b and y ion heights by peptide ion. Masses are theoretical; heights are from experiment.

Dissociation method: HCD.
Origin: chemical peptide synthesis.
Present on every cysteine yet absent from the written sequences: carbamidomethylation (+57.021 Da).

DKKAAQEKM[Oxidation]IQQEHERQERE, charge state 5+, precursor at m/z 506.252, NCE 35
814.876=6.0% y12++
741.358=20.0% y11++
719.343=10.0% y17+++
717.364=8.0% y5+
695.664=6.0% y16+++
684.816=33.0% y10++
644.340=5.0% b11++
629.299=7.0% y14+++
620.787=100.0% y9++
580.311=9.0% b10++
561.263=12.0% y4+
556.758=63.0% y8++
543.586=4.0% y12+++
523.769=9.0% b9++
514.298=10.0% b5+
494.575=5.0% y11+++
492.236=90.0% y7++
450.251=13.0% b8++
443.261=7.0% b4+
423.707=17.0% y6++
387.210=9.0% b10+++
372.224=4.0% b3+
359.186=10.0% y5++
328.493=9.0% y7+++
304.162=10.0% y2+
257.653=3.0% b5++
244.129=13.0% b2+
148.060=61.0% y1+

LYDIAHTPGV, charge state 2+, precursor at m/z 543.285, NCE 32
972.479=38.0% y9+
814.409=13.0% b7+
809.415=100.0% y8+
713.362=10.0% b6+
694.388=31.0% y7+
581.304=35.0% y6+
510.267=54.0% y5+
392.182=73.0% b3+
373.208=42.0% y4+
277.155=53.0% b2+
272.160=53.0% y3+
118.086=49.0% y1+

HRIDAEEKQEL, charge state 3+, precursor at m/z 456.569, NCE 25
979.496=12.1% b8+
851.401=30.3% b7+
846.420=24.2% y7+
775.383=6.1% y6+
722.358=12.1% b6+
646.341=27.3% y5+
618.802=93.9% b10++
615.820=12.1% y10++
593.315=18.2% b5+
554.281=81.8% b9++
522.278=15.1% b4+
517.298=9.1% y4+
490.251=33.3% b8++
426.204=33.3% b7++
389.203=6.1% y3+
361.683=57.6% b6++
297.161=15.1% b5++
294.167=6.1% b2+
261.643=100.0% b4++
261.145=9.1% y2+
132.102=39.4% y1+

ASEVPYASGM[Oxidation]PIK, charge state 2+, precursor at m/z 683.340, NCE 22
1078.560=3.0% y10+
1009.430=1.0% b10+
979.492=100.0% y9+
882.439=3.0% y8+
719.376=3.0% y7+
718.341=2.0% b7+
648.339=4.0% y6+
561.307=2.0% y5+
539.784=7.0% y10++
490.250=36.0% y9++
484.240=1.0% b5+
387.187=31.0% b4+
357.250=2.0% y3+
288.119=30.0% b3+
159.076=3.0% b2+

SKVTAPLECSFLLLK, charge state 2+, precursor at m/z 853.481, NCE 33
1490.829=16.0% y13+
1446.766=3.0% b13+
1391.760=39.0% y12+
1333.682=5.0% b12+
1290.713=22.0% y11+
1219.676=100.0% y10+
1122.623=5.0% y9+
1009.539=10.0% y8+
986.498=1.0% b9+
880.496=10.0% y7+
826.467=3.0% b8+
809.965=2.0% y14++
780.429=1.0% b14++
720.465=4.0% y6+
697.424=2.0% b7+
667.345=2.0% b12++
645.860=4.0% y11++
633.433=4.0% y5+
610.341=15.0% y10++
487.287=38.0% b5+
486.365=8.0% y4+
416.250=14.0% b4+
373.281=7.0% y3+
315.203=40.0% b3+
260.197=19.0% y2+
216.134=55.0% b2+
147.113=17.0% y1+